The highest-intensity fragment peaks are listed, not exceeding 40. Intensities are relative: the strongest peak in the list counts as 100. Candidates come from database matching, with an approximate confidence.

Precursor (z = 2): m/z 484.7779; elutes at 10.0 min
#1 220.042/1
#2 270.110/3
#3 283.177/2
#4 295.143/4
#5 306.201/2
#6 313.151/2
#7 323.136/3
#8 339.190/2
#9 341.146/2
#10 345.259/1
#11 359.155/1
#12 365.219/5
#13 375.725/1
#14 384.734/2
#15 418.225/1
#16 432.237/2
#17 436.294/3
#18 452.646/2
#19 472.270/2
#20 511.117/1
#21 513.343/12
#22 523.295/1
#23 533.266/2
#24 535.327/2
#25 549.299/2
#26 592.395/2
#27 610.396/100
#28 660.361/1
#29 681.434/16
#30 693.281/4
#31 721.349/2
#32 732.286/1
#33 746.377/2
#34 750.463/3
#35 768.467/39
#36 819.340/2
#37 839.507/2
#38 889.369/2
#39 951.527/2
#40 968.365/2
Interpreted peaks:
y5	513.34
y6 +P	610.40
y7 +A	681.43
y8 +S	768.47
y8++	384.73
y9 +A	839.51
b4	359.16
y8-H2O	750.46
b3-H2O	270.11
b4-H2O	341.15
int PPAV	365.22
Candidate peptides:
1. EASAPPAVVK | near certain, 99%
Modified residues: none | Formula: C43H73N11O14 | Calculated mass: 967.5338 Da | Mass error: +7.6 ppm | Cleavages seen: 5 of 9 | Measured neutral mass: 967.541 Da | Termini: one end was not made by the enzyme | Residues the ladder does not order: P6-K10

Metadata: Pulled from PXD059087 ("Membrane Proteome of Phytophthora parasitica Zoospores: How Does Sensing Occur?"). The sample under study is from Phytophthora nicotianae. Experimental condition: material: zoospore flagella membrane fraction; time: zoospore stage; medium: V8 liquid medium, then 2% water agar for 7 days, zoospores released in water; extract: membrane-enriched (Mem-PER), SDS-PAGE gel band in-gel tryptic digest. The proteins underwent trypsin digestion. Which instrument? timsTOF Pro.